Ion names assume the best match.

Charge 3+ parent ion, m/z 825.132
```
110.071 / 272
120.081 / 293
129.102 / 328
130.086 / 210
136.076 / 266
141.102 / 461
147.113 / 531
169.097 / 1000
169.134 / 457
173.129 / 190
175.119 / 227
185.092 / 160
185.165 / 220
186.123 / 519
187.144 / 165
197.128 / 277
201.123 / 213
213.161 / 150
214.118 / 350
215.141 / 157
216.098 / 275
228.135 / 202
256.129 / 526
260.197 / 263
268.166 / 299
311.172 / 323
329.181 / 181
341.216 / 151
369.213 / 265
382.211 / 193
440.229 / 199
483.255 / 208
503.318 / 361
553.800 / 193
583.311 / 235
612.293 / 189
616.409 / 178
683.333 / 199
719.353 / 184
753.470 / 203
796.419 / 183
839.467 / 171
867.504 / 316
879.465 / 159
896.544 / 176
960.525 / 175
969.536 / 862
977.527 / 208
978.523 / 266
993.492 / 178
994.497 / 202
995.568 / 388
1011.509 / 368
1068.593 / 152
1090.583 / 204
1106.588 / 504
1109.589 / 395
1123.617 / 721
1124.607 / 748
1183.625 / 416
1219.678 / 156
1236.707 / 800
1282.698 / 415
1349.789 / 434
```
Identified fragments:
  147.113 y1 +K
  260.197 y2 +I
  503.318 y5 +GSV
  616.409 y6 +I
  867.504 y8 +NH
  995.568 y9 +Q
  1123.617 y10 +Q
  1236.707 y11 +I
  1349.789 y12 +L
  169.097 b2 +AP
  268.166 b3 +V
  382.211 b4 +N
  483.255 b5 +T
  683.333 b7 +AE
  796.419 b8 +L
  1011.509 b10 +TN
  129.102 y1-H2O
  130.086 y1-NH3
  215.141 y4-NH3 2+
  553.800 y10-NH3 2+
  879.465 b9-H2O
  993.492 b10-H2O
  1106.588 b11-H2O
  1219.678 b12-H2O
  977.527 b18-NH3 2+
  141.102 a2
  169.134 int. PV-CO
  185.165 int. VI-CO
  186.123 int. VN-CO
  197.128 int. PV
  213.161 int. VI
  214.118 int. VN
  216.098 int. NT
  228.135 int. NL
  311.172 int. PVN
  329.181 int. LTN
  341.216 int. NLL
  110.071 H immonium
  994.497 b10-H2O iso1
Proposed peptide: APVNTAELTNLLIQQNHIGSVIK
Assignment confidence: 0.98
Theoretical neutral mass: 2472.3700 Da; Matched intensity: 63%; Bond coverage: 16 of 22; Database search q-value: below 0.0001; Species: Bos taurus; Order taken from the database: A1-P2, A6-E7, T9-N10, N16-H17, G19-V21

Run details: Sample species: Bos taurus. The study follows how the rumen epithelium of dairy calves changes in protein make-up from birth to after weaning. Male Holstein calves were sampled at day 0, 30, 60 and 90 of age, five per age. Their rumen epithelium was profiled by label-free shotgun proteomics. Recorded for this sample: strain: Holstein; material: rumen epithelium. Digested with trypsin. Data were collected with HCD fragmentation on Q Exactive HF.